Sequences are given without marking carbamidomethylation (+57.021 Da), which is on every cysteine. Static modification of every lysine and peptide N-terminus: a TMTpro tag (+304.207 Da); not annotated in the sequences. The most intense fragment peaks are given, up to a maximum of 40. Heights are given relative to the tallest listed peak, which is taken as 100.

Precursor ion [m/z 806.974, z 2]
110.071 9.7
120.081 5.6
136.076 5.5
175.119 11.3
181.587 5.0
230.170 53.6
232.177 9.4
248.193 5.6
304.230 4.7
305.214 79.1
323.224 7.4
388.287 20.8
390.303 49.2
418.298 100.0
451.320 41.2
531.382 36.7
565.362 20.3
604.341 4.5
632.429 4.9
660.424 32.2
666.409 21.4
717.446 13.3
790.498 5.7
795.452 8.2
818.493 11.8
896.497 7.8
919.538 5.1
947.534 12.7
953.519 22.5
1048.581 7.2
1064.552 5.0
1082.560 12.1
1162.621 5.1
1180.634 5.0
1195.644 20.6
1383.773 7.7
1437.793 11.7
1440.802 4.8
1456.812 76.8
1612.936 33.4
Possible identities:
1. ILEGTETNK - almost certain
Molecular formula: C58[13C]14H123N13[15N]4O23; Calculated monoisotopic mass: 1611.9329 Da; Matched intensity: 69%; Cleavages seen: 8 of 8; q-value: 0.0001; Protein: Small ribosomal subunit protein mS22 (Mrps22, Q9CXW2)
Fragment annotation: 451.32 -> y1 | 565.36 -> y2 | 666.41 -> y3 | 795.45 -> y4 | 896.50 -> y5 | 953.52 -> y6 | 1082.56 -> y7 | 1195.64 -> y8 | 418.30 -> b1 | 531.38 -> b2 | 660.42 -> b3 | 717.45 -> b4 | 818.49 -> b5 | 947.53 -> b6 | 1048.58 -> b7 | 1162.62 -> b8 | 1064.55 -> y7-H2O | 390.30 -> a1 | 632.43 -> a3 | 790.50 -> a5 | 919.54 -> a6 | 1612.94 -> precursor | 305.21 -> cleaved tag

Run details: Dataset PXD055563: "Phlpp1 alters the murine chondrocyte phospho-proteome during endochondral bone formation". The sample material stems from Mus musculus. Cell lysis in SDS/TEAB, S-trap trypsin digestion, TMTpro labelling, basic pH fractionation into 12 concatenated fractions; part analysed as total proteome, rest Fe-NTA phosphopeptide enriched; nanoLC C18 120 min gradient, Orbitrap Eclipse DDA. The sample: material: chondrocytes; extract: total protein (unenriched); fraction: 04. Digestion protease: trypsin.